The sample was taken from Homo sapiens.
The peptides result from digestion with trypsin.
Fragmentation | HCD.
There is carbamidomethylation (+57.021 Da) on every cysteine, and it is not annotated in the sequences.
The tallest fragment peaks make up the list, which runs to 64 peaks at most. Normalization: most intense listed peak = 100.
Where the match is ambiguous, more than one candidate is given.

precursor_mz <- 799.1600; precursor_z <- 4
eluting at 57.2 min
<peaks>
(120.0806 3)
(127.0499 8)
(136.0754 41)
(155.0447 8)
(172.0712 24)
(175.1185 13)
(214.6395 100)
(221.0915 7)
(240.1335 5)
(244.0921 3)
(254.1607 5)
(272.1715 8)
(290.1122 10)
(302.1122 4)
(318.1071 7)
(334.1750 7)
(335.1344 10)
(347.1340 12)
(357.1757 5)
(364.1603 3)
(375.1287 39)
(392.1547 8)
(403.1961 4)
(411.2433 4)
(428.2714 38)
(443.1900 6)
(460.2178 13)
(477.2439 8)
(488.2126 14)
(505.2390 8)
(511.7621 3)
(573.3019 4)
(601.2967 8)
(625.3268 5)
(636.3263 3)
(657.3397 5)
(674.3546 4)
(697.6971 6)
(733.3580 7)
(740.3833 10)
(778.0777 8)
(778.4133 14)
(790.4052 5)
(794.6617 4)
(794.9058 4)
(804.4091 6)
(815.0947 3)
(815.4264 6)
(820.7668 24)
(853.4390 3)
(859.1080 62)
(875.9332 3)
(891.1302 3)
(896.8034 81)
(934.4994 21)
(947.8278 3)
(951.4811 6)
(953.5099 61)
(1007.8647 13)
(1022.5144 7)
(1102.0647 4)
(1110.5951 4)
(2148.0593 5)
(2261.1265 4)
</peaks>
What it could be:
1) GNYGLLDQIQ(deam)ALRWVSENIAFFGGDPRR	40%
2) GNYGLLDQ(deam)IQALRWVSENIAFFGGDPRR	35%
3) GNYGLLDQIQALRWVSENIAFFGGDPRR with an M+1 precursor	25%
Fragment ions for the first candidate: 175.1185 y1 +R, 428.2714 y3 +PR, 214.6395 y3^2, 657.3397 y6 +GGD, 804.4091 y7 +F, 951.4811 y8 +F, 1022.5144 y9 +A, 511.7621 y9^2, 625.3268 y11^2 +NI, 875.9332 y15^2, 636.3263 y16^3 +R, 697.6971 y18^3 +AL, 778.4133 y20^3 +IQ(deam), 172.0712 b2 +GN, 335.1344 b3 +Y, 392.1547 b4 +G, 505.2390 b5 +L, 815.4264 b14^2, 411.2433 y3-17, 155.0447 b2-17, 318.1071 b3-17, 375.1287 b4-17, 488.2126 b5-17, 601.2967 b6-17, 364.1603 a4, 477.2439 a5, 794.6617 parent-18^4, 794.9058 parent-17^4, 221.0915 int(YG), 244.0921 int(DQ), 254.1607 int(PR), 334.1750 int(YGL), 357.1757 int(LDQ), 120.0806 immonium F, 136.0754 immonium Y